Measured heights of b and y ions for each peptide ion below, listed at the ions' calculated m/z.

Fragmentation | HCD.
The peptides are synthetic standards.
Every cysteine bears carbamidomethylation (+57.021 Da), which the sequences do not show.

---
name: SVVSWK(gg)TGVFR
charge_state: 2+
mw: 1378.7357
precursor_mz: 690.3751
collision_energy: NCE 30
mz: [175.12, 187.11, 286.18, 322.19, 373.21, 411.24, 421.26, 478.28, 504.27, 547.79, 579.32, 597.32, 801.43, 821.46, 1007.54, 1094.57, 1193.64]
intensity: [10, 64, 17, 14, 9, 5, 4, 21, 28, 33, 54, 37, 4, 62, 37, 100, 32]
label: ["y(1)", "b(2)", "b(3)", "y(2)", "b(4)", "y(6)++", "y(3)", "y(4)", "y(7)++", "y(8)++", "y(5)", "y(9)++", "b(6)", "y(6)", "y(7)", "y(8)", "y(9)"]

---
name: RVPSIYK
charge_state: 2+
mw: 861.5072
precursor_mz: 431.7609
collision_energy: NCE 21
mz: [147.11, 256.18, 310.18, 358.71, 440.26, 553.35, 607.34, 706.41, 716.41]
intensity: [55, 4, 44, 2, 10, 100, 7, 3, 91]
label: ["y(1)", "b(2)", "y(2)", "b(6)++", "b(4)", "b(5)", "y(5)", "y(6)", "b(6)"]

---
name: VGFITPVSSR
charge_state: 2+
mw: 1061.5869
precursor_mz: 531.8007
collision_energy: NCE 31
mz: [157.10, 175.12, 262.15, 273.16, 304.17, 323.68, 349.18, 417.25, 448.25, 518.30, 545.30, 646.35, 759.44, 906.50, 963.53]
intensity: [7, 3, 1, 9, 41, 7, 4, 3, 3, 3, 100, 92, 39, 7, 20]
label: ["b(2)", "y(1)", "y(2)", "y(5)++", "b(3)", "y(6)++", "y(3)", "b(4)", "y(4)", "b(5)", "y(5)", "y(6)", "y(7)", "y(8)", "y(9)"]

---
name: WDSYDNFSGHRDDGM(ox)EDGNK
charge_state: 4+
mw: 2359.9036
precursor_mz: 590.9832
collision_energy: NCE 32
mz: [147.11, 261.16, 302.11, 318.18, 430.51, 433.20, 449.52, 478.53, 527.55, 562.25, 565.57, 576.73, 603.91, 645.26, 658.26, 667.24, 673.77, 687.27, 709.28, 717.29, 725.62, 738.94, 766.30, 781.28, 790.82, 847.84, 881.33, 905.36, 986.89]
intensity: [19, 6, 17, 41, 6, 10, 5, 11, 8, 7, 7, 5, 7, 9, 11, 3, 53, 14, 7, 100, 16, 3, 18, 6, 23, 22, 2, 31, 6]
label: ["y(1)", "y(2)", "b(2)", "y(3)", "y(11)+++", "y(4)", "y(12)+++", "y(13)+++", "y(14)+++", "y(5)", "y(15)+++", "y(10)++", "y(16)+++", "y(11)++", "y(17)+++", "b(5)", "y(12)++", "y(18)+++", "y(6)", "y(13)++", "y(19)+++", "b(19)+++", "y(7)", "b(6)", "y(14)++", "y(15)++", "y(8)", "y(16)++", "y(17)++"]

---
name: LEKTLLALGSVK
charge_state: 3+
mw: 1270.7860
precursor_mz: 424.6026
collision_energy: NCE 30
mz: [147.11, 243.13, 246.18, 252.16, 293.18, 333.21, 349.73, 371.23, 385.24, 390.23, 472.28, 503.32, 515.34, 574.36, 579.86, 585.36, 687.44, 698.44, 769.48, 800.52, 901.57]
intensity: [25, 11, 18, 8, 1, 13, 2, 8, 1, 100, 11, 65, 6, 84, 2, 22, 13, 8, 11, 5, 8]
label: ["y(1)", "b(2)", "y(2)", "y(5)++", "b(5)++", "y(3)", "b(6)++", "b(3)", "b(7)++", "y(4)", "b(4)", "y(5)", "y(10)++", "y(6)", "y(11)++", "b(5)", "y(7)", "b(6)", "b(7)", "y(8)", "y(9)"]

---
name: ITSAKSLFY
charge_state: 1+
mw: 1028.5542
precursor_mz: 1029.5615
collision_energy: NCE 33
mz: [182.08, 215.14, 302.17, 329.15, 373.21, 442.23, 501.30, 588.34, 657.36, 701.42, 728.40, 815.43, 848.49, 916.48]
intensity: [2, 28, 15, 11, 29, 4, 38, 100, 33, 52, 9, 9, 36, 2]
label: ["y(1)", "b(2)", "b(3)", "y(2)", "b(4)", "y(3)", "b(5)", "b(6)", "y(5)", "b(7)", "y(6)", "y(7)", "b(8)", "y(8)"]

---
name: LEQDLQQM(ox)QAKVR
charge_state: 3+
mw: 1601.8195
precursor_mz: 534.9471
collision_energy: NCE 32
mz: [175.12, 243.13, 274.19, 371.19, 374.71, 402.28, 438.74, 473.32, 486.22, 502.77, 559.31, 599.30, 601.38, 616.82, 680.85, 727.36, 745.38, 748.41, 876.47, 1004.53, 1117.61, 1232.64]
intensity: [30, 84, 24, 8, 11, 22, 24, 26, 13, 34, 59, 5, 28, 78, 100, 2, 49, 24, 30, 15, 3, 3]
label: ["y(1)", "b(2)", "y(2)", "b(3)", "y(6)++", "y(3)", "y(7)++", "y(4)", "b(4)", "y(8)++", "y(9)++", "b(5)", "y(5)", "y(10)++", "y(11)++", "b(6)", "y(12)++", "y(6)", "y(7)", "y(8)", "y(9)", "y(10)"]

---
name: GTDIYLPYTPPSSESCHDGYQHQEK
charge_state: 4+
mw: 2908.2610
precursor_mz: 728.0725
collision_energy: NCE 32
mz: [147.11, 159.08, 181.10, 274.10, 276.16, 387.19, 404.21, 541.27, 550.25, 571.25, 629.26, 663.33, 802.82, 846.34, 889.42, 894.87, 943.39, 993.92, 1004.44, 1075.45, 1141.50]
intensity: [3, 9, 2, 21, 3, 17, 4, 13, 11, 3, 52, 4, 7, 19, 20, 62, 100, 19, 8, 3, 3]
label: ["y(1)", "b(2)", "y(4)+++", "b(3)", "y(2)", "b(4)", "y(3)", "y(4)", "b(5)", "y(9)++", "y(16)+++", "b(6)", "y(13)++", "y(14)++", "y(7)", "y(15)++", "y(16)++", "y(17)++", "y(8)", "y(18)++", "y(9)"]

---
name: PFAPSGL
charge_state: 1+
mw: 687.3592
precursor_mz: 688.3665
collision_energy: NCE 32
mz: [132.10, 189.12, 245.13, 276.16, 316.17, 373.21, 413.22, 444.25, 500.25, 557.27, 591.31]
intensity: [2, 3, 32, 12, 24, 100, 4, 27, 2, 2, 1]
label: ["y(1)", "y(2)", "b(2)", "y(3)", "b(3)", "y(4)", "b(4)", "y(5)", "b(5)", "b(6)", "y(6)"]

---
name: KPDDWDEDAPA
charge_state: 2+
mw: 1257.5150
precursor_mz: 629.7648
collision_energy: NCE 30
mz: [187.11, 226.15, 258.14, 341.18, 456.21, 501.20, 642.29, 757.32, 886.36, 1001.38, 1072.42]
intensity: [100, 1, 3, 1, 2, 2, 2, 3, 4, 9, 34]
label: ["y(2)", "b(2)", "y(3)", "b(3)", "b(4)", "b(8)++", "b(5)", "b(6)", "b(7)", "b(8)", "b(9)"]